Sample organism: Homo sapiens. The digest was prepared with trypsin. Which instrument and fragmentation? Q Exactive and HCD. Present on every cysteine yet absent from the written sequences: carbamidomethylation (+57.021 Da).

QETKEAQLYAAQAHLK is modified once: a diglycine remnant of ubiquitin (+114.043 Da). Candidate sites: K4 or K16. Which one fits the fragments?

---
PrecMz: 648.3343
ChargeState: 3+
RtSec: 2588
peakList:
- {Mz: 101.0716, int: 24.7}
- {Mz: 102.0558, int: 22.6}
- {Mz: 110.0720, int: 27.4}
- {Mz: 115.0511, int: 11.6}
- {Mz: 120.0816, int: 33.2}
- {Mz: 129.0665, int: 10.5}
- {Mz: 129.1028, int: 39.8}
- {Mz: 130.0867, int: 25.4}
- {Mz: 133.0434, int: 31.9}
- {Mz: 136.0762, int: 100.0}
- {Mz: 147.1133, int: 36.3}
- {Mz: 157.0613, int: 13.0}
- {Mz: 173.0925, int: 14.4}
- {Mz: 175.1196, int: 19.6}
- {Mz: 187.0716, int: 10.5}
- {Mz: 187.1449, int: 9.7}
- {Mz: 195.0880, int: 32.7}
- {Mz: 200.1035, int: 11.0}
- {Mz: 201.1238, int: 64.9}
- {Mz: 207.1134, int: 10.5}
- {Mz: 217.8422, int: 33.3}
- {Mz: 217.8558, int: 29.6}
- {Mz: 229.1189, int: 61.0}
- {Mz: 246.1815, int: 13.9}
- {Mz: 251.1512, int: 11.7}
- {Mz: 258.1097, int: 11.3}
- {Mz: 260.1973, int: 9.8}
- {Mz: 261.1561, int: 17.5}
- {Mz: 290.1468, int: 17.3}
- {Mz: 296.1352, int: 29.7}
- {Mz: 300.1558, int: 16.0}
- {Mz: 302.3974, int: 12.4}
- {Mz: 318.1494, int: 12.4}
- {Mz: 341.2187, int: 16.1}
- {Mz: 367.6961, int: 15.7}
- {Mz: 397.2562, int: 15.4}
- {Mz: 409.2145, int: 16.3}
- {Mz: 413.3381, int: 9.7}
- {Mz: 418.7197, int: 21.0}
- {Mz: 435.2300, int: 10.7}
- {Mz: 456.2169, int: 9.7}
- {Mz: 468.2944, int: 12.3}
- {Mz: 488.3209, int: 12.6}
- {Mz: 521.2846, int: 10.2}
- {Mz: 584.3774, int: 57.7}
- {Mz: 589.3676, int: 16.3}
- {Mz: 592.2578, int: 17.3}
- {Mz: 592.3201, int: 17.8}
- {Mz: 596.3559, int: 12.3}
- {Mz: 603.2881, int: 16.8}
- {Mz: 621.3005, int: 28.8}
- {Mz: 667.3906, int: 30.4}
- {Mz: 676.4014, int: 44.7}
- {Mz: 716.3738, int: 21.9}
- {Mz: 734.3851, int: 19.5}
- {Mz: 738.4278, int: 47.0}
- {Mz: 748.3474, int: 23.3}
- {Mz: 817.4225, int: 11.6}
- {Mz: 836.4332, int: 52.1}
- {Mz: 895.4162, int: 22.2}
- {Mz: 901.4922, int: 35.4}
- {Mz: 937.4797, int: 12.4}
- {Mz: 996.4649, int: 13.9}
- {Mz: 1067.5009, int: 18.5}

Evidence: y1 at 147.1133, y7 at 738.4278 and y8 at 901.4922. Fits K4. Does not fit K16. K4 is the site: QETK[+114.0429]EAQLYAAQAHLK.

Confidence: 0.90
Fragment matches: 101.0716: a1, 102.0558: immonium E, 110.0720: immonium H, 129.1028: y1-H2O, 130.0867: y1-NH3, 136.0762: immonium Y, 147.1133: y1, 258.1097: b2, 260.1973: y2, 397.2562: y3, 456.2169: b7-H2O++, 468.2944: y4, 596.3559: y5, 667.3906: y6, 738.4278: y7, 901.4922: y8